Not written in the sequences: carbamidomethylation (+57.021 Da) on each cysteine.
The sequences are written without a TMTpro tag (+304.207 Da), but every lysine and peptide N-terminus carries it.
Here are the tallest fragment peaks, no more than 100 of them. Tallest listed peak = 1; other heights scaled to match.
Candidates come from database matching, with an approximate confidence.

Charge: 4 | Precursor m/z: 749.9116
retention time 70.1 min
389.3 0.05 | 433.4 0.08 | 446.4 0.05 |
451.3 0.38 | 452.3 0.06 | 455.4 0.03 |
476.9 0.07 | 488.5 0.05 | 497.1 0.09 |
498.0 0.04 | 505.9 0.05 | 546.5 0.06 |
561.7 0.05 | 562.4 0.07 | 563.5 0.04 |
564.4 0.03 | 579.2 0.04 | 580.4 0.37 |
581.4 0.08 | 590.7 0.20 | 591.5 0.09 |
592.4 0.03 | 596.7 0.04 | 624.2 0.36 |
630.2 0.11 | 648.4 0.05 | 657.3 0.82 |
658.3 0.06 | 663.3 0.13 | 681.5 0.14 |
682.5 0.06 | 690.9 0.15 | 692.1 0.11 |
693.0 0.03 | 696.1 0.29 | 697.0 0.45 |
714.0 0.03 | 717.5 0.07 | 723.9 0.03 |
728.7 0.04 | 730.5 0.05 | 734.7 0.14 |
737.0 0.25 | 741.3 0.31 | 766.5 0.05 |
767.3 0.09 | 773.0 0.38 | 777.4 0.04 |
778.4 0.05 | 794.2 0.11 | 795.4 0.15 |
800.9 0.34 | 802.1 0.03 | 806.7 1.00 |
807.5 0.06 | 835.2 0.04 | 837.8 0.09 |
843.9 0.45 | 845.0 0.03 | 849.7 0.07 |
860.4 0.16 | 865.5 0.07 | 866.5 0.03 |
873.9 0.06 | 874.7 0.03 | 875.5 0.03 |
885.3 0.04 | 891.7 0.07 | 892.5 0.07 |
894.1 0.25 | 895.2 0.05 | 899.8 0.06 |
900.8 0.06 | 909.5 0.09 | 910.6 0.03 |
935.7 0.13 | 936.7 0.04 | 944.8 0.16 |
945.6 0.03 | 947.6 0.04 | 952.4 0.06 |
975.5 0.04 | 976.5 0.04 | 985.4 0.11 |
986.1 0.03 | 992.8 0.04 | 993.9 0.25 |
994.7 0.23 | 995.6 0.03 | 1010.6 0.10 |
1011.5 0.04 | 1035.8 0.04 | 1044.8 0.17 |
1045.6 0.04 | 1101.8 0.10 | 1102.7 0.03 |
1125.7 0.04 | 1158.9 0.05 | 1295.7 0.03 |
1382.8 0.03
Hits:
1. EIYFHGEPIPVTVTVTNNTEK (firm)
Calculated mass: 2995.6152 Da
Mass error: +0.7 ppm
Matched intensity: 29%
Bonds covered: 11 of 20
Source protein: S-arrestin (SAG, P10523)
Position in protein: 216-236
Protein's organism: Homo sapiens
Neutral mass: 2995.617 Da
Residues whose order the peaks leave open: E1-P8, P10-V11, T12-V13
Marked peaks: 433.4 = y1-18, 451.3 = y1, 452.3 = y1 13C, 562.4 = y2-18, 580.4 = y2, 581.4 = y2 13C, 663.3 = y3-18, 681.5 = y3, 696.1 = b9^2, 777.4 = y4-18, 794.2 = b11^2, 795.4 = y4, 860.4 = y13^2, 894.1 = b13^2, 909.5 = y5, 910.6 = y5 13C, 935.7 = b14-18^2, 944.8 = b14^2, 976.5 = b5-18, 993.9 = b15^2 or y16-17^2, 1010.6 = y6, 1011.5 = y6 13C, 1044.8 = b16^2, 1101.8 = b17^2

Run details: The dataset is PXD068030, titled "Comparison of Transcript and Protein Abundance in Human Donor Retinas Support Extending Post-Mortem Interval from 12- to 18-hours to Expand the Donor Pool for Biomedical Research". Source organism: Homo sapiens. Sample conditions: material: retina (macular punch inferior to fovea); mixed in multiplex: post-mortem interval 12 h and 18 h, 7 donors; fraction: high pH fraction 27% acetonitrile. Protease for the digest: trypsin. MS instrument: Orbitrap Eclipse | fragmentation: CID. Fragments were measured at unit resolution, so match them within 0.5 m/z.